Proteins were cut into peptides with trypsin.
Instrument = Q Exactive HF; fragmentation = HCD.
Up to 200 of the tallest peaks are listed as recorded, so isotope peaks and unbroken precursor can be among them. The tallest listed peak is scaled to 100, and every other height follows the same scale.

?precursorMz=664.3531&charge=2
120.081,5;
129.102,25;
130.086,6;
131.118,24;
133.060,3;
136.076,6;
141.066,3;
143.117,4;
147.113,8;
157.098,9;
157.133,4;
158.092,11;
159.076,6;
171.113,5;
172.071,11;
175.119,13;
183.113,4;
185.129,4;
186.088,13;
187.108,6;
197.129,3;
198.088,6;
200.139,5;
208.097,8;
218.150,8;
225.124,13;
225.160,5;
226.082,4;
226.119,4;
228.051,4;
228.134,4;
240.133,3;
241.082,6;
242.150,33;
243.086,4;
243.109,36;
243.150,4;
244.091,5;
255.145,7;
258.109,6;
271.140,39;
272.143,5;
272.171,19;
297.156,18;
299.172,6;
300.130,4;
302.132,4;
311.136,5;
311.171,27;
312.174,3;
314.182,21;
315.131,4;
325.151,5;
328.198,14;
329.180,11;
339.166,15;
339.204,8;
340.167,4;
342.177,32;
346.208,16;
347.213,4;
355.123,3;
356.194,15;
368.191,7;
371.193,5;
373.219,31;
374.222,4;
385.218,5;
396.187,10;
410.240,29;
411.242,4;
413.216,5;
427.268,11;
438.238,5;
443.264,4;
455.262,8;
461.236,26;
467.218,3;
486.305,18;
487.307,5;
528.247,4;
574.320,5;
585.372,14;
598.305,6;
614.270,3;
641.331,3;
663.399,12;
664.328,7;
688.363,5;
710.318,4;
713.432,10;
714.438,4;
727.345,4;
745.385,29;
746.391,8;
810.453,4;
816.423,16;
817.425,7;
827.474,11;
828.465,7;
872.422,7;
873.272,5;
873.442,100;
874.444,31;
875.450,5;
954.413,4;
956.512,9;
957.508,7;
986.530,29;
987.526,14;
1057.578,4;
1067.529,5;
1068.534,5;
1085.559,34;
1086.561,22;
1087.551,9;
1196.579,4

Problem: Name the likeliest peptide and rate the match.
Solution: VGNALGAGNIDQAK (firm)

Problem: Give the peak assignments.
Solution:
ion	m/z
y1	147.113
y2	218.150
y3	346.208
y4	461.236
y5	574.320
y6	688.363
y7	745.385
y8	816.423
y9	873.442
y10	986.530
b2	157.098
b3	271.140
b4	342.177
b5	455.262
y1-NH3	130.086
y2-H2O	200.139
y3-H2O	328.198
y3-NH3	329.180
b4-NH3	325.151
b5-NH3	438.238
a2	129.102
a4	314.182
a5	427.268
internal GAG	186.088
internal GNA	243.109
internal NAL	299.172
internal GAGN	300.130
internal DQA	315.131
internal GNAL	356.194
b3 isotope	272.143
y3 isotope	347.213
y7 isotope	746.391
y8 isotope	817.425
y9 isotope	874.444
y9 2nd isotope	875.450
y10 isotope	987.526
Likely also present: LQEENQVITPR (2+), giving y1 175.119, b2 242.150, y2 272.171, b3 371.193, y3 373.219, y4 486.305, y5 585.372, y6 713.432, y7 827.474, y8 956.512, y9 1085.559